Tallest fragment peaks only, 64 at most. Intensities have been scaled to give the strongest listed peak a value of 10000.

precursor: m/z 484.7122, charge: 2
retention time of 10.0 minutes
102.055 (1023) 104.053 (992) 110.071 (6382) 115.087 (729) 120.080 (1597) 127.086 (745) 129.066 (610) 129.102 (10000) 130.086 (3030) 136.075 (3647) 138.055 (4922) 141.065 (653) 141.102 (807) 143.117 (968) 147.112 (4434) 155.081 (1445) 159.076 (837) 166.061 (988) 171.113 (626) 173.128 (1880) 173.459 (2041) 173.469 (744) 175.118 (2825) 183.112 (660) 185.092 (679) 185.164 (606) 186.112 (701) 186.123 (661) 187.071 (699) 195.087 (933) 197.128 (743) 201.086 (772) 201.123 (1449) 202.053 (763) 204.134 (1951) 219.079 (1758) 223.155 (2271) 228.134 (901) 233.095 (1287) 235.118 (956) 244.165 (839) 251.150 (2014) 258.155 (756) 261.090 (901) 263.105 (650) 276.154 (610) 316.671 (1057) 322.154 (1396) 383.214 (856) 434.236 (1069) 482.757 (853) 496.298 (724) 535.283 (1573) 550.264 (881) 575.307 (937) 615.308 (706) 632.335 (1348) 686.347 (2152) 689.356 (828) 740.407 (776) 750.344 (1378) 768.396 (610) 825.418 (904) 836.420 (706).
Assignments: y1 +R 175.12 | y2 +M(+15.99) 322.15 | y4 +ID 550.26 | y6 +AE 750.34 | b2 +AM(+15.99) 219.08 | y2-CH4SO 258.16 | y5-CH4SO 615.31 | y6-CH4SO 686.35 | b2-CH4SO 155.08 | E immonium 102.06 | M immonium 104.05
Suggested sequence: AM(+15.99)AEIDM(+15.99)R (probable, 90%)
Mods: oxidation on M2 and oxidation on M7
Mass error: -0.5 ppm
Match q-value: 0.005
Residues the ladder does not order: A1-M2, A3-E4, I5-D6

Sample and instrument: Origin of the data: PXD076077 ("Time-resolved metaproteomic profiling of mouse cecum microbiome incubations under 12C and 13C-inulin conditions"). The peptides come from proteins digested with trypsin. MS2 spectra: HCD, acquired on Orbitrap Fusion.